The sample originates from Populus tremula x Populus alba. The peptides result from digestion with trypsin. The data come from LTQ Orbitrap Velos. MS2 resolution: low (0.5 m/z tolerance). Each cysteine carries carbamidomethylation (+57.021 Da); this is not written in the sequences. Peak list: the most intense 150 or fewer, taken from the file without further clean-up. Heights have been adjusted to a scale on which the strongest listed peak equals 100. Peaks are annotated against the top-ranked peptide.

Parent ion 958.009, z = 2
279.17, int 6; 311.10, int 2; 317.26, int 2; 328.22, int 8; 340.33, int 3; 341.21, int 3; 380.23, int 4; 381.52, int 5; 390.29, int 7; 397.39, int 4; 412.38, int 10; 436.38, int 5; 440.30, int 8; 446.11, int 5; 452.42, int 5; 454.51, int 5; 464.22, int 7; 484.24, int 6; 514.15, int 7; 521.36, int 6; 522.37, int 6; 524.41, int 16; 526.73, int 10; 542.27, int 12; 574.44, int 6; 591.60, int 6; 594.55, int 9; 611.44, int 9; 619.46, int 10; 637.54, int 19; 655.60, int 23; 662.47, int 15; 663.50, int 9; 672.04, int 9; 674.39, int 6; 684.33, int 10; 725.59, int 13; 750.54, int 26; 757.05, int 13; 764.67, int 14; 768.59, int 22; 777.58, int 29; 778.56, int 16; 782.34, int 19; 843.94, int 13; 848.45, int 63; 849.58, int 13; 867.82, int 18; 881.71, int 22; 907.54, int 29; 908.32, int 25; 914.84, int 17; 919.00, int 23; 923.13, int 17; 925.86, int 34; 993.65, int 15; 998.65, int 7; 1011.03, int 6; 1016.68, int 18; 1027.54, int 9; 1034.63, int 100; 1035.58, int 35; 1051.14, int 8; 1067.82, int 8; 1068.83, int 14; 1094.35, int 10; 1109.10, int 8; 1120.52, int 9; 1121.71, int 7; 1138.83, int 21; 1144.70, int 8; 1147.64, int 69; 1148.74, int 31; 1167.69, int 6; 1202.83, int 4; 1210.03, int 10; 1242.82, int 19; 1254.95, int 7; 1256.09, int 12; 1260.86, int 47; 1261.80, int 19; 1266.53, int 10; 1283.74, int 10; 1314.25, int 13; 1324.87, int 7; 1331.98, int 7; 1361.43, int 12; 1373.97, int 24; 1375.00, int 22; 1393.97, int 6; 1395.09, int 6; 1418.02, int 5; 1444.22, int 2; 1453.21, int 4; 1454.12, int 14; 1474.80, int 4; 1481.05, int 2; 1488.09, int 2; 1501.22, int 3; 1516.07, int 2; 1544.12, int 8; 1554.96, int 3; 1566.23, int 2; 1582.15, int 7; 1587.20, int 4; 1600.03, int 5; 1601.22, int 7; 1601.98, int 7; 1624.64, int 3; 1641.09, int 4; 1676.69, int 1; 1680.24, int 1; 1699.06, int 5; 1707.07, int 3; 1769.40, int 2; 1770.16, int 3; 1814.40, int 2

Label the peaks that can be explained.
591.60 -> y_6, 662.47 -> y_7 +A, 777.58 -> y_8 +D, 848.45 -> y_9 +A, 1034.63 -> y_11 +AD, 1147.64 -> y_12 +L, 1260.86 -> y_13 +L, 1373.97 -> y_14 +I, 1544.12 -> y_16 +GL, 655.60 -> b_8, 768.59 -> b_9 +L, 881.71 -> b_10 +L, 1067.82 -> b_12 +AD, 1138.83 -> b_13 +A, 1324.87 -> b_15 +DA, 1641.09 -> b_18 +QTS, 1016.68 -> y_11-H2O, 1242.82 -> y_13-H2O, 412.38 -> b_6-NH3, 524.41 -> b_7-H2O, 637.54 -> b_8-H2O, 750.54 -> b_9-H2O, 778.56 -> y_8 13C, 849.58 -> y_9 13C, 1035.58 -> y_11 13C, 1148.74 -> y_12 13C, 1261.80 -> y_13 13C, 1375.00 -> y_14 13C

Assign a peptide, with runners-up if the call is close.
GVSAGGLILLADADAQTSGAK, 0.98

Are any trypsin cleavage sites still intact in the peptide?
Missed cleavages: none.